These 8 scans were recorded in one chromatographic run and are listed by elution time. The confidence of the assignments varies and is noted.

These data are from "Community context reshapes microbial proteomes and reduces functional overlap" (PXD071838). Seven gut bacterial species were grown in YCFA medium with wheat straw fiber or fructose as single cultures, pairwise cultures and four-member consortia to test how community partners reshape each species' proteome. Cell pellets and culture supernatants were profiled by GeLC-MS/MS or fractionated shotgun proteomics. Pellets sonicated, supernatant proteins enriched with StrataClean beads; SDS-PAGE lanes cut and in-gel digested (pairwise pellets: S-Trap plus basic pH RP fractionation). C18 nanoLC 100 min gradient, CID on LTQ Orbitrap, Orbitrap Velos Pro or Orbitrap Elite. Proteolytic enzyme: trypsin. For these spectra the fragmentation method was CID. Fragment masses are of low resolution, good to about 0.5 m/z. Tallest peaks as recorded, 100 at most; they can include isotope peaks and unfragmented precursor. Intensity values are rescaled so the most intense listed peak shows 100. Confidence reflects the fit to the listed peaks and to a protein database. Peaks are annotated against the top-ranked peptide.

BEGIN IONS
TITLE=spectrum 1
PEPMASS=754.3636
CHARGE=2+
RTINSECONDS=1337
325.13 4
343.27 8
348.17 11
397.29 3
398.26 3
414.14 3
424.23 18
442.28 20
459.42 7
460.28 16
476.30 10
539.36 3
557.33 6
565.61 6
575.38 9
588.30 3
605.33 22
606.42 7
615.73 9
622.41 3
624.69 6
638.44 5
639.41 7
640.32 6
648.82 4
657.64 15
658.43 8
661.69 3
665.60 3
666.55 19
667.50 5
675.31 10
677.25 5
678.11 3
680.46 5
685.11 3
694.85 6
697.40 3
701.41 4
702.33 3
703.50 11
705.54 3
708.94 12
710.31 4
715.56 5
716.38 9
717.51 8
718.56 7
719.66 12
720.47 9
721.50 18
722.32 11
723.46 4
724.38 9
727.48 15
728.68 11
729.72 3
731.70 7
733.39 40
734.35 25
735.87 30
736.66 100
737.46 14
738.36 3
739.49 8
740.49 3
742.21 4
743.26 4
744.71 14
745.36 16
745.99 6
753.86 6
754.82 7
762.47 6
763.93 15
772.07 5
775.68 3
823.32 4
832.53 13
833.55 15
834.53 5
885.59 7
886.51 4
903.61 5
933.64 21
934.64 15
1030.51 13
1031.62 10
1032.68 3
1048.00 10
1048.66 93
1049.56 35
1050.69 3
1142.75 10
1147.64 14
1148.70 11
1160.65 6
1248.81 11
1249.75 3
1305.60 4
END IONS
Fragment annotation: 348.17 -> y4; 476.30 -> y5 +Q; 605.33 -> y6 +E; 733.39 -> y7 +Q; 832.53 -> y8 +V; 933.64 -> y9 +T; 1048.66 -> y10 +N[Deamidated]; 1147.64 -> y11 +V; 1248.81 -> y12 +T; 675.31 -> y13^2 +T; 460.28 -> b5; 575.38 -> b6 +N[Deamidated]; 903.61 -> b9 +TVQ; 1160.65 -> b11 +EQ; 588.30 -> y6-17; 716.38 -> y7-17; 1030.51 -> y10-18; 343.27 -> b4-18; 442.28 -> b5-18; 557.33 -> b6-18; 885.59 -> b9-18; 745.36 -> prec-18^2; 606.42 -> y6 isotope; 934.64 -> y9 isotope; 1031.62 -> y10-18 isotope; 1049.56 -> y10 isotope; 1148.70 -> y11 isotope; 1249.75 -> y12 isotope
Assignment: TGTTVN[Deamidated]TVQEQGSGK
P(correct): 95%
Competing matches: nothing close
Chemical formula: C60H102N18O27; Species: Butyrivibrio fibrisolvens; Order taken from the database: T1-G2, G12-K15

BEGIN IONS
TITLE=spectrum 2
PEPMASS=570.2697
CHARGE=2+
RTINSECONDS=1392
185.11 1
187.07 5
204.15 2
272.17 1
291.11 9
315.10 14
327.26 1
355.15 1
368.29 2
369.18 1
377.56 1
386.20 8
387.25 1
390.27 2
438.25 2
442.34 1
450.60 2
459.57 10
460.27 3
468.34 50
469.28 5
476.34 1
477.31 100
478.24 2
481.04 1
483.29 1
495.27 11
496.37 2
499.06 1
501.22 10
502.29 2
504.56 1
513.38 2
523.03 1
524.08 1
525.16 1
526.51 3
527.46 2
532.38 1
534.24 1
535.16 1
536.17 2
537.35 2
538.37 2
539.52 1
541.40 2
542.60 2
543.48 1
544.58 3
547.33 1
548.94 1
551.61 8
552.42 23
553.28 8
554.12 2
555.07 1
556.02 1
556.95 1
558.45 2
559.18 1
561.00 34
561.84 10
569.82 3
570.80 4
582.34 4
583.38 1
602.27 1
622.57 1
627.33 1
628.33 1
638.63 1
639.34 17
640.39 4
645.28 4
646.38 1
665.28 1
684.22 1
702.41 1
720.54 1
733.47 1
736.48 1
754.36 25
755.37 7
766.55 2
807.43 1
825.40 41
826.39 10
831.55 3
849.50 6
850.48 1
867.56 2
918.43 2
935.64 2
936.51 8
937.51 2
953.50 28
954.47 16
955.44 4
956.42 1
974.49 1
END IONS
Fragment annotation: 291.11 -> y3 +SGK; 438.25 -> y4 +F; 495.27 -> y5 +G; 582.34 -> y6 +S; 639.34 -> y7 +G; 754.36 -> y8 +N[Deamidated]; 825.40 -> y9 +A; 953.50 -> y10 +Q; 315.10 -> b3 +SVQ; 386.20 -> b4 +A; 501.22 -> b5 +N[Deamidated]; 645.28 -> b7 +GS; 849.50 -> b9 +GF; 936.51 -> b10 +S; 468.34 -> y10-18^2; 477.31 -> y10^2 or y5-18; 561.00 -> prec-18^2; 387.25 -> b4 isotope; 496.37 -> y5 isotope; 502.29 -> b5 isotope; 583.38 -> y6 isotope; 640.39 -> y7 isotope; 646.38 -> b7 isotope; 755.37 -> y8 isotope; 826.39 -> y9 isotope; 850.48 -> b9 isotope; 937.51 -> b10 isotope; 954.47 -> y10 isotope
Assignment: SVQAN[Deamidated]GSGFSGK
P(correct): 99%
Competing matches: nothing close
Chemical formula: C47H74N14O19; Species: Butyrivibrio fibrisolvens; Order taken from the database: S1-V2, G11-K12

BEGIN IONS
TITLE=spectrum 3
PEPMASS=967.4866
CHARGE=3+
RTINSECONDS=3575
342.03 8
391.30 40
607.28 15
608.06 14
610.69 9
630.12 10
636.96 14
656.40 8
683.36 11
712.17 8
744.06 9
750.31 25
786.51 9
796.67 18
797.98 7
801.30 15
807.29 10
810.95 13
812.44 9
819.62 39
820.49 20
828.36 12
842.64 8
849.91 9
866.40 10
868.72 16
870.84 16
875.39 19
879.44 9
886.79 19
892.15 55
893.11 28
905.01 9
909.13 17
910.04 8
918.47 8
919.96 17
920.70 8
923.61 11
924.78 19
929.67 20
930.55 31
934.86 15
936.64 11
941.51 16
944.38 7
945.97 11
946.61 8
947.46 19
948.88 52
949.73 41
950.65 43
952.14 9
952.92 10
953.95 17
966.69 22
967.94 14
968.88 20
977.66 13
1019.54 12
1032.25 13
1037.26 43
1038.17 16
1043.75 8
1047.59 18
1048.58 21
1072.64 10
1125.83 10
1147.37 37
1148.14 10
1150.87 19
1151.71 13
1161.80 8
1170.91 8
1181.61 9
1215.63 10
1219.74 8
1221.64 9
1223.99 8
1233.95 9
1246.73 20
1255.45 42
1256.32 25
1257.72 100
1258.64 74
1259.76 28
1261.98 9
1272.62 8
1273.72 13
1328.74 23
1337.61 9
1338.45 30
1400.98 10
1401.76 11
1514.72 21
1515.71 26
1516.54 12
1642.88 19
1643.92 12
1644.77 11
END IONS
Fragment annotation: 391.30 -> y3 +PFK; 607.28 -> y5 +TD; 819.62 -> y7 +PD; 1047.59 -> y9 +VE; 1257.72 -> y11 +PL; 750.31 -> y13^2 +IK; 929.67 -> y16^2 +N[Deamidated]DE; 1037.26 -> y18^2 +SK; 1215.63 -> y21^2 +EEV; 1337.61 -> y23^2 +ED; 892.15 -> y23^3; 828.36 -> b7; 1043.75 -> b9 +SK; 1273.72 -> b11 +N[Deamidated]D; 1515.71 -> b13 +EI; 1147.37 -> b20^2; 820.49 -> y7 isotope; 1258.64 -> y11 isotope; 1516.54 -> b13 isotope
Assignment: IIEDEEVSKN[Deamidated]DEIKPLVEPDTDPFK
P(correct): 75%
Competing matches: IIEDEEVSKNDEIKPLVEPDTDPFK via the M+1 peak (confidence 15%)
The 1 Da shift has two readings: isotope or deamidation.
Species: Butyrivibrio fibrisolvens

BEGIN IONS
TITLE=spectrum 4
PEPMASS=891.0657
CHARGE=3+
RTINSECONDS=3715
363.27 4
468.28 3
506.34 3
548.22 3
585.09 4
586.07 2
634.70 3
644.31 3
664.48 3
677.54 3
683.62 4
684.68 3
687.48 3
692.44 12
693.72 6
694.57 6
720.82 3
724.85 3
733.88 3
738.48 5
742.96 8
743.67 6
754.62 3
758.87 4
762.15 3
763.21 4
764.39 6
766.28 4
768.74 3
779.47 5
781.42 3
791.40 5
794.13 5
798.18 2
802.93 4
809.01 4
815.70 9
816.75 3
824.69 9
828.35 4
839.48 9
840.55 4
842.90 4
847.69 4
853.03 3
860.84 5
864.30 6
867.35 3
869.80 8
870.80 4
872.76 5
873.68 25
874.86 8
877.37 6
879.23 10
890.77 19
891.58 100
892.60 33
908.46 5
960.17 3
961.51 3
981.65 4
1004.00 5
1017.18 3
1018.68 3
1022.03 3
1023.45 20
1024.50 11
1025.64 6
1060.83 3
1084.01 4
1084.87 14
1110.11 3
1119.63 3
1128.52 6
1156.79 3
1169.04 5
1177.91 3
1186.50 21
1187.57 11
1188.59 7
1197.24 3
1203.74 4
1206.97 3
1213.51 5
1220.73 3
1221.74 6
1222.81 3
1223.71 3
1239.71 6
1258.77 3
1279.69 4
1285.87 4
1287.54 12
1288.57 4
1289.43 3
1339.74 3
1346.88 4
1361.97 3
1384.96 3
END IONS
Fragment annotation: 664.48 -> y6; 779.47 -> y7 +D; 908.46 -> y8 +E; 1023.45 -> y9 +D; 1186.50 -> y10 +Y; 1287.54 -> y11 +T; 1084.01 -> y19^2; 1221.74 -> y22^2 +STS; 692.44 -> b13^2; 742.96 -> b14^2 +T; 824.69 -> b15^2 +Y; 1004.00 -> b18^2 +DED; 815.70 -> b15-18^2; 1024.50 -> y9 isotope; 1187.57 -> y10 isotope; 1288.57 -> y11 isotope
Assignment: IDSTSPVVKDIEVTYDEDDDGDDK via the M+1 peak
P(correct): 90%
Competing matches: nothing close
Chemical formula: C111H172N26O50; Species: Butyrivibrio fibrisolvens; Order taken from the database: I1-D2, S3-S5, P6-V13, D19-K24

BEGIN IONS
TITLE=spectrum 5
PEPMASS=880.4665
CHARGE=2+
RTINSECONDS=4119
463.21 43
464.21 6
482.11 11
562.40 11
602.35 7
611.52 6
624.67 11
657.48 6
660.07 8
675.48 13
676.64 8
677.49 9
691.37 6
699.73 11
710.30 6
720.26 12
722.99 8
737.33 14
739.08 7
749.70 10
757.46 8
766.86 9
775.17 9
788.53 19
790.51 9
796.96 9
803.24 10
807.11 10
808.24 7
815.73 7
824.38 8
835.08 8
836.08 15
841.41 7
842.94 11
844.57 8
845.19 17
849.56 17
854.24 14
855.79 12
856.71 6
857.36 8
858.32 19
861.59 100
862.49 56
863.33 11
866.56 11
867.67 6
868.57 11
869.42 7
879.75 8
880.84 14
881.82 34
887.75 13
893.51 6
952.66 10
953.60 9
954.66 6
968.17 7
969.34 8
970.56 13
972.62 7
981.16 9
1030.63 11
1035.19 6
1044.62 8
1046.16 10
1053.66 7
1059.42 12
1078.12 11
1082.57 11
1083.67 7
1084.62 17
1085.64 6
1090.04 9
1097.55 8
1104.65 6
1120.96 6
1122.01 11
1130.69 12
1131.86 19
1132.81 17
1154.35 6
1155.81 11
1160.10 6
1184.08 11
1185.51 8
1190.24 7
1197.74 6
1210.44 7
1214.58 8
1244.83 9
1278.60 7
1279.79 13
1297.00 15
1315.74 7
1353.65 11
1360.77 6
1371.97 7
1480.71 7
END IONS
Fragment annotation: 463.21 -> y5; 562.40 -> y6 +V; 675.48 -> y7 +L; 788.53 -> y8 +I; 887.75 -> y9 +V; 1131.86 -> y11 +DE; 1244.83 -> y12 +I; 1084.62 -> b10; 1197.74 -> b11 +L; 1353.65 -> b13 +VG; 657.48 -> y7-18; 611.52 -> b6-17; 1279.79 -> b12-17; 1480.71 -> b15-17; 464.21 -> y5 isotope; 1085.64 -> b10 isotope; 1132.81 -> y11 isotope
Assignment: LNTADIDEVILVGGSSR via the M+1 peak
P(correct): 99%
Competing matches: nothing close
Chemical formula: C74H127N21O28; Species: Xylanibacter ruminicola; Order taken from the database: L1-D5, D7-E8, G14-R17

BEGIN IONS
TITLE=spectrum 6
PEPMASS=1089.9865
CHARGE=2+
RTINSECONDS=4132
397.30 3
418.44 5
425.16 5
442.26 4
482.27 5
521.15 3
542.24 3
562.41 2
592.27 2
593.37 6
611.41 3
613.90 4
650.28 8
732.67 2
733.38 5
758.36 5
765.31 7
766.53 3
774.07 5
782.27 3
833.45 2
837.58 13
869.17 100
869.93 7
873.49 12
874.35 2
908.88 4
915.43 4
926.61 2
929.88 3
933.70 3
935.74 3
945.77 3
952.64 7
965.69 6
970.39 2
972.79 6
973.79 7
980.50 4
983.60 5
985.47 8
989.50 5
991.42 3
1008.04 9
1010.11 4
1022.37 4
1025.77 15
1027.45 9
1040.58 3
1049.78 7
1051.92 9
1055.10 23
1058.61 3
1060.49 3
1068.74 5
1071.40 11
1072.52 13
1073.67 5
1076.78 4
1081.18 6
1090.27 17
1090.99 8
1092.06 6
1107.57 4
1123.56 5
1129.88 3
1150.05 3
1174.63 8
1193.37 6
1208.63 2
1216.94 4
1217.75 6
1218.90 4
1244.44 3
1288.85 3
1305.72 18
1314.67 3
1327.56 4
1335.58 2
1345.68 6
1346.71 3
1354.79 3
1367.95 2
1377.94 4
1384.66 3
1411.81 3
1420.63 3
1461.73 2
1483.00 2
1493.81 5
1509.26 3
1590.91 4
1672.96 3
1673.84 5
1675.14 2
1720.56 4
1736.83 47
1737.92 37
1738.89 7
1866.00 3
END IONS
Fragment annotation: 482.27 -> y4; 611.41 -> y5 +E; 758.36 -> y6 +F; 873.49 -> y7 +D; 1345.68 -> y11; 1736.83 -> y14 +PM[Oxidation]F; 869.17 -> y14^2; 1866.00 -> y15 +E; 442.26 -> b4; 833.45 -> b7 +PM[Oxidation]F; 1305.72 -> b11; 1420.63 -> b12 +D; 593.37 -> y5-18; 1327.56 -> y11-18; 425.16 -> b4-17; 874.35 -> y7 isotope; 1346.71 -> y11 isotope; 1737.92 -> y14 isotope
Assignment: VNVEPM[Oxidation]FEEDVDFETFSK via the M+1 peak
P(correct): 99%
Competing matches: nothing close
Chemical formula: C97H140N20O35S; Species: Butyrivibrio fibrisolvens; Order taken from the database: V1-V3, P5-F7, E8-V11, T15-K18

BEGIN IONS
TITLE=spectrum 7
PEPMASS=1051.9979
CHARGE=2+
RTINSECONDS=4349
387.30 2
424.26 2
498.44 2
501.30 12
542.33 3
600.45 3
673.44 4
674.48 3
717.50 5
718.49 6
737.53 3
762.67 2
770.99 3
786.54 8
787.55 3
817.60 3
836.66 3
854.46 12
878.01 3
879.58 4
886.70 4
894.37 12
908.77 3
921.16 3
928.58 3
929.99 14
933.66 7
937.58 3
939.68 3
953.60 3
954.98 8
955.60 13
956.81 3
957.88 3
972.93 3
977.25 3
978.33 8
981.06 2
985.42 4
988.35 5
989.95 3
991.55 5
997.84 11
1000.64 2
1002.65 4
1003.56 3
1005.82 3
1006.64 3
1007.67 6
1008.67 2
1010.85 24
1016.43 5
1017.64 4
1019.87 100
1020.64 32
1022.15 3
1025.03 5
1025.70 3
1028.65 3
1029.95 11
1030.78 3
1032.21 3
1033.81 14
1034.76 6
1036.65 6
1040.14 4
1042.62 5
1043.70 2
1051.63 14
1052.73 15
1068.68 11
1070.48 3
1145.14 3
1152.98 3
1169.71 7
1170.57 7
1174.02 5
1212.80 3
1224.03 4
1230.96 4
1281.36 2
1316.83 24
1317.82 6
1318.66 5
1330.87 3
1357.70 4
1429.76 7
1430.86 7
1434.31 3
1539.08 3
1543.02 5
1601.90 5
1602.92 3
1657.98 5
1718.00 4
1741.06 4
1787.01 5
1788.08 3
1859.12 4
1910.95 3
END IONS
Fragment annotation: 387.30 -> y3 +PDR; 501.30 -> y4 +N; 717.50 -> y6 +TD; 854.46 -> y7 +H; 955.60 -> y8 +T; 1068.68 -> y9 +L; 1169.71 -> y10 +T; 1316.83 -> y11 +F; 1429.76 -> y12 +I; 1543.02 -> y13 +I; 1657.98 -> y14 +D; 1787.01 -> y15 +E; 894.37 -> y15^2; 673.44 -> b6; 786.54 -> b7 +I; 933.66 -> b8 +F; 1601.90 -> b14; 937.58 -> y8-18; 542.33 -> b5-18; 1910.95 -> b17-17; 787.55 -> b7 isotope; 1317.82 -> y11 isotope; 1430.86 -> y12 isotope; 1602.92 -> b14 isotope; 1788.08 -> y15 isotope
Assignment: M[Oxidation]PAEDIIFTLTHTDNPDR via the M+1 peak
P(correct): 99%
Competing matches: nothing close
Chemical formula: C90H140N24O32S; Species: Butyrivibrio fibrisolvens; Order taken from the database: M1-A3, T13-D14, P16-R18

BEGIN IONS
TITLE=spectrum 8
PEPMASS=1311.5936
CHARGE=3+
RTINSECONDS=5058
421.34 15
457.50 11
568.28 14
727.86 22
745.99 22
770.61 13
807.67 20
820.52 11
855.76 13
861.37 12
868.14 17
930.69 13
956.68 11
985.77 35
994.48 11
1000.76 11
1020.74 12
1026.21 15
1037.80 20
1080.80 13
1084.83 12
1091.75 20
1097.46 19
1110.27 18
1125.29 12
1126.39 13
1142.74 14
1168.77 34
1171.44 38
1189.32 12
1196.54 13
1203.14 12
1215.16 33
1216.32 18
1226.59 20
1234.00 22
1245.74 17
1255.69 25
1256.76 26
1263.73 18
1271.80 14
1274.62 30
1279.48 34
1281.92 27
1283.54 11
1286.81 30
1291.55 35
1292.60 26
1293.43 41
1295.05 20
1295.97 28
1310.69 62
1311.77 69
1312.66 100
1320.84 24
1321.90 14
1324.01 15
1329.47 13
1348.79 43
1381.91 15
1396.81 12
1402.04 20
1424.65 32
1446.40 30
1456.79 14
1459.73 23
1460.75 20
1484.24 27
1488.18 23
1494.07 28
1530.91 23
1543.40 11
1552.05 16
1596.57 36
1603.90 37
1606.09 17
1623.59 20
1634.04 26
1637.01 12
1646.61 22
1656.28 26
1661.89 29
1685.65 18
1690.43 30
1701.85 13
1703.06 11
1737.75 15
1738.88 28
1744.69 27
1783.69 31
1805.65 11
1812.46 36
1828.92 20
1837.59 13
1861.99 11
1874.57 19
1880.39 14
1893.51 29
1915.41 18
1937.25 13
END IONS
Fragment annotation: 457.50 -> y4; 421.34 -> b7^2; 956.68 -> b8 +D; 1142.74 -> b10 +DA; 1255.69 -> b11 +L; 985.77 -> b18^2; 1293.43 -> b23^2; 1402.04 -> b25^2 +FA
Assignment: IEKIEIDDDALDLGNADEDELEEFAEDVESLFSGF via the M+1 peak
P(correct): 65%
Competing matches: IEKIEIDDDALDLGN[Deamidated]ADEDELEEFAEDVESLFSGF (confidence 20%)
The 1 Da shift has two readings: isotope or deamidation.